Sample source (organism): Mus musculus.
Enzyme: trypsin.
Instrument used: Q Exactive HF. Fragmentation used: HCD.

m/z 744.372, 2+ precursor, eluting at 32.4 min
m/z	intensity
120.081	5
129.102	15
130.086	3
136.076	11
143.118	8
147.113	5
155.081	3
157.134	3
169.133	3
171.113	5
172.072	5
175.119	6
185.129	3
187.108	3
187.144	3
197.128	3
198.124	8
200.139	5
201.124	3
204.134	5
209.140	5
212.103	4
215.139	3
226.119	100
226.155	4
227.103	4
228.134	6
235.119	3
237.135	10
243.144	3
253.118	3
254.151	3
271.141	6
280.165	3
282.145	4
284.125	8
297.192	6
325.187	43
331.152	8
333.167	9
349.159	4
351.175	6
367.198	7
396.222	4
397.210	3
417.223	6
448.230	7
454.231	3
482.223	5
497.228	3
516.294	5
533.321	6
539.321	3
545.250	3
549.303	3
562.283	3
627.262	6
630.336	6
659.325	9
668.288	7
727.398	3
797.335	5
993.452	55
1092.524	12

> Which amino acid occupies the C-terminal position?
Lysine, written K.

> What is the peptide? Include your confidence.
AVPQVPVEGEDYGK (very high)

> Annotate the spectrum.
147.113	y1
204.134	y2
367.198	y3
482.223	y4
668.288	y6
797.335	y7
993.452	y9
497.228	y9 2+
1092.524	y10
659.325	y12 2+
171.113	b2
396.222	b4
129.102	y1-H2O
130.086	y1-NH3
187.108	y2-NH3
143.118	a2
325.187	int VPQ
627.262	int PVEGED
136.076	Imm-Y

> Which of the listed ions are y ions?
y1, y2, y3, y4, y6, y7, y9, y10 and y12.

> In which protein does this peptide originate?
Apoptosis-inducing factor 1, mitochondrial (Aifm1, Q9Z0X1), residues 548 to 561 (shared; other genes: 1).

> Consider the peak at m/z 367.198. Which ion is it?
m/z 367.198, ion y3, the last 3 residues (YGK), charge 1+.

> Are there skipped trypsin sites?
No missed sites.